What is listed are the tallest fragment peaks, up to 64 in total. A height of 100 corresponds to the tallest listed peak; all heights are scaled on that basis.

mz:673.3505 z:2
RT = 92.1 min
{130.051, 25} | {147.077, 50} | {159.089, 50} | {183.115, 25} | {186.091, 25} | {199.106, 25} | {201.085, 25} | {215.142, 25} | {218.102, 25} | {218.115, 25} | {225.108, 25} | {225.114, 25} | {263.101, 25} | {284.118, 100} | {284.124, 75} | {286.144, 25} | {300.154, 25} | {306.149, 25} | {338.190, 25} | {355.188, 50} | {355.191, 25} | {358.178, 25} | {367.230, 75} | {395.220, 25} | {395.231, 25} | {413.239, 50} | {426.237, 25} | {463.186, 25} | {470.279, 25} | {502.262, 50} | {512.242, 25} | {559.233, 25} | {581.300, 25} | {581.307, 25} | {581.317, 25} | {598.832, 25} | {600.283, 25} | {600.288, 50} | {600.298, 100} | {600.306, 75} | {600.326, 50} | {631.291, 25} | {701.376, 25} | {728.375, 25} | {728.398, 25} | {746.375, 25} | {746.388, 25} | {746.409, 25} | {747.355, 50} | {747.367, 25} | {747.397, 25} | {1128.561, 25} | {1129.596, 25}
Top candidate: EIGLWFPEGVAQ
Chance of being right: 99%
Formula: C64H92N14O18; Theoretical neutral mass: 1344.6714 Da; Mass error: +11.2 ppm; Share of listed intensity explained: 32%; Bond coverage: 6 of 11; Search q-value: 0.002; Protein match: Nucleoside diphosphate kinase (CHLRE_16g650550v5, A8J9H8); Observed mass: 1344.686 Da; Peptide ends: one end was not made by the enzyme; Order taken from the database: E1-G3, P7-V10
Peak annotations: 147.077 is y1, 218.115 is y2, 600.298 is y6, 747.367 is y7, 300.154 is b3, 413.239 is b4, 746.388 is b6, 1128.561 is b10, 130.051 is y1-NH3, 201.085 is y2-NH3, 395.231 is b4-H2O, 581.307 is b5-H2O, 728.375 is b6-H2O, 215.142 is a2, 284.124 is int(PEG), 470.279 is int(IGLW)

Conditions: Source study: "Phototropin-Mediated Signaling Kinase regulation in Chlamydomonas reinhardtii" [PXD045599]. Sampled organism(s): Chlamydomonas reinhardtii. The protein sample was treated with trypsin for digestion. Instrument: TripleTOF 5600.